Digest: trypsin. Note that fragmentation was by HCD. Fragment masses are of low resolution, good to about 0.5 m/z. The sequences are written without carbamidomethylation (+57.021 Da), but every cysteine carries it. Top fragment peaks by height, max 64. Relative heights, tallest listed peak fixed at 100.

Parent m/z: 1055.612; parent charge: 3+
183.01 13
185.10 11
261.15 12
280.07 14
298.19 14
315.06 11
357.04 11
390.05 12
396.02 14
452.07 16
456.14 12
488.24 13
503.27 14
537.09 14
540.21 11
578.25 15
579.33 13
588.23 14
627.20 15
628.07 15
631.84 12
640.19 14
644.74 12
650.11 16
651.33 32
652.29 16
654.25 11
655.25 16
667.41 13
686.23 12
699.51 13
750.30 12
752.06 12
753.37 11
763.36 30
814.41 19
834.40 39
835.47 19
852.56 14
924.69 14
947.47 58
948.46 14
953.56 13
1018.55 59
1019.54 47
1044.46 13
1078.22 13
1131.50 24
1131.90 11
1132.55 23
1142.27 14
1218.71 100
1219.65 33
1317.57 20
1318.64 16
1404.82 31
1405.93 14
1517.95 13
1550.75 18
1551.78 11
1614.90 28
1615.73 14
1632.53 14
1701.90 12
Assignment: [-17.0265]-QLALKNPNKNVIFSPLSVSIALAFLSLGAR 0.90
Modifications: cyclisation to pyroglutamate on the N-terminus; Calculated mass: 3163.8121 Da; Matched intensity: 53%; Measured neutral mass: 3163.814 Da; Order taken from the database: Q1-N6, P7-F13, F24-L25, S26-R30
Peak labels:
- 503.27: y5
- 651.33: b6
- 652.29: b6 isotope
- 763.36: y7
- 834.40: y8
- 835.47: y8 isotope
- 924.69: b17++
- 947.47: y9
- 948.46: y9 isotope
- 1018.55: y10
- 1019.54: y10 isotope
- 1131.50: y11
- 1218.71: y12
- 1219.65: y12 isotope
- 1404.82: y14
- 1405.93: y14 isotope
- 1517.95: y15
- 1550.75: b14
- 1551.78: b14 isotope
- 1614.90: y16
- 1615.73: y16 isotope
- 1701.90: y17